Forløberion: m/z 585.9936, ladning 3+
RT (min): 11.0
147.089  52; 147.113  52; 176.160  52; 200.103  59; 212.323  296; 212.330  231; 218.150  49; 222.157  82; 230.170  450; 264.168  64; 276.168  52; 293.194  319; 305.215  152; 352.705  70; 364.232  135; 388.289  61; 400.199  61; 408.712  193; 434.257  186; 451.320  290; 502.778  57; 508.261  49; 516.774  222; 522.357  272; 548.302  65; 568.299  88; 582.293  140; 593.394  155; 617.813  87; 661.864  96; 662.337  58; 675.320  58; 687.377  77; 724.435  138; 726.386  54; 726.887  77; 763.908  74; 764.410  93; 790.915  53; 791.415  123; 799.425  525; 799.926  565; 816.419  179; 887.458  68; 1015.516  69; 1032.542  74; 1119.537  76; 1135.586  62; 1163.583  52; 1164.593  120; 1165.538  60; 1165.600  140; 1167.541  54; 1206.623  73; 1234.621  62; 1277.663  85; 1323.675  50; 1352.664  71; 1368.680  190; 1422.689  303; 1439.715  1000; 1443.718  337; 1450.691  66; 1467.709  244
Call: (tmtpro)-ENREAQMAAK(tmtpro)
Certainty: high, 99%
Mods: a TMTpro tag on the N-terminus and a TMTpro tag on K10
Formula: C61[13C]14H128N18[15N]4O23S
Monoisotopic mass: 1754.9594 Da
Mass error: -0.3 ppm
Matched intensity: 30%
Bonds covered: 7 of 9
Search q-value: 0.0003
Stretches of unproven order: E4-Q6
Annotation: tag ion 305.215, b3++ 352.705, b4-NH3++ 408.712, b1 434.257, y1 451.320, b6-NH3++ 508.261, b6++ 516.774, y2 522.357, b2 548.302, b7++ 582.293, y3 593.394, b8++ 617.813, y9++ 661.864, b3-NH3 687.377, y4 724.435, b4-NH3 816.419, b5-NH3 887.458, b6-NH3 1015.516, b6 1032.542, a7 1135.586, b7 1163.583, a8 1206.623, b8 1234.621

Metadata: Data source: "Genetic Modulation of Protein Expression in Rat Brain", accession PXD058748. Organism of origin: Rattus norvegicus. Conditions of this sample: material: whole brain. Protease used: trypsin. The instrument was Orbitrap Fusion, and the fragmentation method was HCD.